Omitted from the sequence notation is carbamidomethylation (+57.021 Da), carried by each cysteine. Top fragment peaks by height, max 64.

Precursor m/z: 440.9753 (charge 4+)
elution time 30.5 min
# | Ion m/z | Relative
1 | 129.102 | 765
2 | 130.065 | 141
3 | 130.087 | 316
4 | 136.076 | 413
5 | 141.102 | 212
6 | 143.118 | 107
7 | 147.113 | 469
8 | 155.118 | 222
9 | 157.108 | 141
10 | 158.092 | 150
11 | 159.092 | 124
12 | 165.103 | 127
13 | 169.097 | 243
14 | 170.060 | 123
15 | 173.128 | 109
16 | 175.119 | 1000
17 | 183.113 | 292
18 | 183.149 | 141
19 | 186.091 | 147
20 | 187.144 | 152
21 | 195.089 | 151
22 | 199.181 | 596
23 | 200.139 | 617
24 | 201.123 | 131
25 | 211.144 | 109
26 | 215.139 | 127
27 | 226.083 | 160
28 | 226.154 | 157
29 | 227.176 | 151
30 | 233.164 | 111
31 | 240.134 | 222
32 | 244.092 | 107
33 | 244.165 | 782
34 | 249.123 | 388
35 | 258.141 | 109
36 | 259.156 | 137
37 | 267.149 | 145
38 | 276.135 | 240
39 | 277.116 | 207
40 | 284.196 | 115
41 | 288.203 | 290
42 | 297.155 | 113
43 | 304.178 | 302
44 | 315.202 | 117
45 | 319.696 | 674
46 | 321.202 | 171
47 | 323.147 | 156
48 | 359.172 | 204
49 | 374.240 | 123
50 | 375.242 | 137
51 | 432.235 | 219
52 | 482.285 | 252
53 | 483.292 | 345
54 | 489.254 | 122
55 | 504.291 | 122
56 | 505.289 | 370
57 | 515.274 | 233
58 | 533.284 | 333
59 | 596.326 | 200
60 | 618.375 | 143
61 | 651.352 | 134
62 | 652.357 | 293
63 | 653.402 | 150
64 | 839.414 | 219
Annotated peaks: y1-18 157.108; y1-17 158.092; y1 175.119; b4-18^2 258.141; b4^2 267.149; y2 288.203; b2 304.178; b3 432.235; y4 482.285; a4 505.289; b4-18 515.274; b4 533.284; y5 596.326; y7 839.414
Candidate: RFQTLFENENGHIR
Confidence: confident, 99%
Molecular formula: C77H117N25O23
Error: -1.9 ppm
Explained intensity: 25%
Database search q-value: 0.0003
Precursor neutral mass: 1759.872 Da
Order taken from the database: R1-F2, L5-E7, N8-E9, G11-H12

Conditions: Proteolytic enzyme: trypsin. Fragmentation was carried out by HCD.